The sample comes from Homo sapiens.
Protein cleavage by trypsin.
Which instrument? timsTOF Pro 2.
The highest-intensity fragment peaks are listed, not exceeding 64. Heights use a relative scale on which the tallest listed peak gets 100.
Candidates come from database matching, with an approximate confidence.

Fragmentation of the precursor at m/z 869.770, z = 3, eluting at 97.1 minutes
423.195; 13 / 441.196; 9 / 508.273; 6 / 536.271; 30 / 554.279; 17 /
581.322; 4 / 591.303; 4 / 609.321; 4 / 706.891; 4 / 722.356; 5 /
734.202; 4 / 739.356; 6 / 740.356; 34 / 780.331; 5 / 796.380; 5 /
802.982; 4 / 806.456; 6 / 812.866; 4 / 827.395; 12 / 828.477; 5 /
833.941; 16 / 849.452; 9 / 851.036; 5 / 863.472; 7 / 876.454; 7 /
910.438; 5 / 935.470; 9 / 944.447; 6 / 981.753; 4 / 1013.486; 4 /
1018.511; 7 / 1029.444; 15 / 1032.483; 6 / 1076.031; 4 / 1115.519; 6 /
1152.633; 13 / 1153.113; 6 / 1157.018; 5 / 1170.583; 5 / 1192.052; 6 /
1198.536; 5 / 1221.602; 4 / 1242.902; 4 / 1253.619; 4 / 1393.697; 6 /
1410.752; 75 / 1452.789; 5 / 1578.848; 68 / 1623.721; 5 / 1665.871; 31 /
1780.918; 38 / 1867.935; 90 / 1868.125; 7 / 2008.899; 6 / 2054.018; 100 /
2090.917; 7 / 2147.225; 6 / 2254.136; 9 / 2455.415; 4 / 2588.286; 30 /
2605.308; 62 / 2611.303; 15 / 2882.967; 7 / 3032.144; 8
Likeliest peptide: (-17.03)-QLESLWSDSPAPPGPQAGPPSRPPR
Reliability: fairly high
Other contenders: -
Monoisotopic mass: 2606.2877 Da
Matched intensity: 62%
Cleavages seen: 10 of 24
Organism: Homo sapiens
Order not shown by the fragments: Q1-E3, P10-A11, P12-A17, P19-R25
Marked peaks:
423.195,b4-H2O
441.196,b4
536.271,b5-H2O
554.279,b5
722.356,b6-H2O
740.356,b6
806.456,y7
827.395,b7
863.472,y8
1018.511,y20-H2O++
1029.444,b9
1410.752,y14
1578.848,y16
1665.871,y17
1780.918,y18
1867.935,y19
2054.018,y20
2254.136,y22